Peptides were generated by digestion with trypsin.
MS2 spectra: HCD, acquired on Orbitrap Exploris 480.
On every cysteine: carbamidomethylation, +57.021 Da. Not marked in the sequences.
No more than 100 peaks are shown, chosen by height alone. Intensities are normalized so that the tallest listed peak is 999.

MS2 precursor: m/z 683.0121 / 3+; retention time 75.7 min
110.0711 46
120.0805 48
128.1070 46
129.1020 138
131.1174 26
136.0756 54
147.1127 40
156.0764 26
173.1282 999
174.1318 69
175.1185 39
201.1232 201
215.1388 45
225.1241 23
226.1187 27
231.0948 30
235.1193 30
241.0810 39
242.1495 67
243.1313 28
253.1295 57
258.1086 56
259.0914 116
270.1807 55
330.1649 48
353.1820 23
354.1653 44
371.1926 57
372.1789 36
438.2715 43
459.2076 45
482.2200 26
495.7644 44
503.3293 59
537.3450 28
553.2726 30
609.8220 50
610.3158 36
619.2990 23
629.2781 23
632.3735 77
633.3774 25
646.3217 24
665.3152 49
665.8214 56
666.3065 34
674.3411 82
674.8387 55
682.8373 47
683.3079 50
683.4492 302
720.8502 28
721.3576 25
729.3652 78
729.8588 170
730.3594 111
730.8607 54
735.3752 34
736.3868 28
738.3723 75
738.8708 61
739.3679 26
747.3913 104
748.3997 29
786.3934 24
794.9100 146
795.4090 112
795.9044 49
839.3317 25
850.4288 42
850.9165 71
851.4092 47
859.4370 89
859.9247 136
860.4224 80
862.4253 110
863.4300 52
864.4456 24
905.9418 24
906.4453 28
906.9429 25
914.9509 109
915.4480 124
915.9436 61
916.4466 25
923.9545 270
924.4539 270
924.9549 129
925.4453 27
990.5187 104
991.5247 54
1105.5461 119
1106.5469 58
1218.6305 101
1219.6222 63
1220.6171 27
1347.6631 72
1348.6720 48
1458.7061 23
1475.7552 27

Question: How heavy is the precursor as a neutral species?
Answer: 2046.014 Da, from (m/z − 1.00728) × 3.

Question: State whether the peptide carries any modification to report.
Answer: Yes, modified as follows: deamidation on Q3.

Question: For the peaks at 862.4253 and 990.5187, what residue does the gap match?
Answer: They sit 128.0934 apart, and that matches lysine (K) (residue mass 128.0950).

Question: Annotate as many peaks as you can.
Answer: 147.1127 -> y1, 503.3293 -> y4, 632.3735 -> y5, 747.3913 -> y6, 862.4253 -> y7, 990.5187 -> y8, 495.7644 -> y8^2+, 1105.5461 -> y9, 553.2726 -> y9^2+, 1218.6305 -> y10, 609.8220 -> y10^2+, 1347.6631 -> y11, 674.3411 -> y11^2+, 738.3723 -> y12^2+, 794.9100 -> y13^2+, 859.4370 -> y14^2+, 923.9545 -> y15^2+, 201.1232 -> b2, 330.1649 -> b3, 459.2076 -> b4, 129.1020 -> y1-H2O, 665.8214 -> y11-NH3^2+, 1458.7061 -> y12-NH3, 729.3652 -> y12-H2O^2+, 729.8588 -> y12-NH3^2+, 786.3934 -> y13-NH3^2+, 850.4288 -> y14-H2O^2+, 850.9165 -> y14-NH3^2+, 914.9509 -> y15-H2O^2+, 925.4453 -> b8-NH3, 173.1282 -> a2, 215.1388 -> IQ(+0.98)-CO internal, 231.0948 -> Q(+0.98)E-CO internal, 241.0810 -> Q(+0.98)E-H2O internal, 242.1495 -> IQ internal, 243.1313 -> IQ(+0.98) internal, 258.1086 -> QE internal, 259.0914 -> Q(+0.98)E internal, 353.1820 -> EIQ-H2O internal, 354.1653 -> IQ(+0.98)E-H2O internal, 371.1926 -> EIQ internal, 372.1789 -> IQ(+0.98)E internal, 174.1318 -> a2 isotope, 633.3774 -> y5 isotope, 674.8387 -> y11^2+ isotope, 730.3594 -> y12-NH3^2+ isotope, 730.8607 -> y12-NH3^2+ 2nd isotope, 738.8708 -> y12^2+ isotope, 739.3679 -> y12^2+ 2nd isotope, 748.3997 -> y6 isotope, 795.4090 -> y13^2+ isotope, 795.9044 -> y13^2+ 2nd isotope, 863.4300 -> y7 isotope, 915.4480 -> y15-H2O^2+ isotope, 915.9436 -> y15-H2O^2+ 2nd isotope, 916.4466 -> y15-H2O^2+ 3rd isotope, 924.4539 -> y15^2+ isotope, 924.9549 -> y15^2+ 2nd isotope, 991.5247 -> y8 isotope, 1106.5469 -> y9 isotope, 1348.6720 -> y11 isotope

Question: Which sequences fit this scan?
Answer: SIQ(+0.98)EIQELDKDDESLRK (almost certain, 99%)